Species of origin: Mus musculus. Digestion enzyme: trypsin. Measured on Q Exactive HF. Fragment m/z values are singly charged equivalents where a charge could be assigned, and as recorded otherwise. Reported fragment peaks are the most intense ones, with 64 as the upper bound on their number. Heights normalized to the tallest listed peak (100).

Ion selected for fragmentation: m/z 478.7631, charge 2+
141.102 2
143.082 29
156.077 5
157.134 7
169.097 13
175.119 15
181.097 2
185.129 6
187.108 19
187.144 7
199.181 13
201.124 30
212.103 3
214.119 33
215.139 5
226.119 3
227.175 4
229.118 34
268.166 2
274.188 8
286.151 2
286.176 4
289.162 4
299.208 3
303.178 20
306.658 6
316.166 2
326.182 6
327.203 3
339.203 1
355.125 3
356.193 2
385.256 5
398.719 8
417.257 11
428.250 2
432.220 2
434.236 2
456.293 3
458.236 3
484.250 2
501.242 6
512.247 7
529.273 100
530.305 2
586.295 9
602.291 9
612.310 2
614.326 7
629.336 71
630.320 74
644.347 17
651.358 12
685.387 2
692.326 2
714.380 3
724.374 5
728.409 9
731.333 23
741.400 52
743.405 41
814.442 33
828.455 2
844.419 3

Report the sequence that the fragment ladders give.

A neutral mass of 955.512 Da follows from the precursor at m/z 478.7631 with charge 2+.

y series | from C-terminus | start H2O + H+ (19.018):
y1 175.119: +156.101 = R
y2 303.178: +128.059 = Q
y3 432.220: +129.042 = E
y4 529.273: +97.053 = P
y5 630.320: +101.047 = T
y6 743.405: +113.085 = L/I
y7 814.442: +71.037 = A
Subtracting the last y ion from MH+: 142.08 = possibly A + A

Stepping through the b ions from the N-terminus, beginning from a proton (1.007):
b2 143.082: +142.075 = possibly A + A
b3 214.119: +71.037 = A
b4 327.203: +113.084 = L/I
b5 428.250: +101.047 = T

So far the sequence reads [142.075 Da]ALTPEQR, with masses in place of the unread parts. Leu and Ile weigh the same, so both are written L.

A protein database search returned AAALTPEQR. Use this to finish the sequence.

Gap 142.075 -> AA (142.074)
Peptide mass: 955.509 Da (calculated).

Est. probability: 99%
Annotation: 143.082 is b2; 157.134 is internal-AL-CO; 175.119 is y1; 185.129 is internal-AL; 187.144 is internal-LT-CO; 214.119 is b3; 215.139 is internal-LT; 268.166 is internal-ALT-H2O; 286.151 is y2-NH3; 286.176 is internal-ALT; 299.208 is a4; 303.178 is y2; 306.658 is y5-H2O 2+; 327.203 is b4; 398.719 is y7-H2O 2+; 428.250 is b5; 432.220 is y3; 434.236 is y8-H2O 2+; 512.247 is y4-NH3; 529.273 is y4; 612.310 is y5-H2O; 630.320 is y5; 743.405 is y6; 814.442 is y7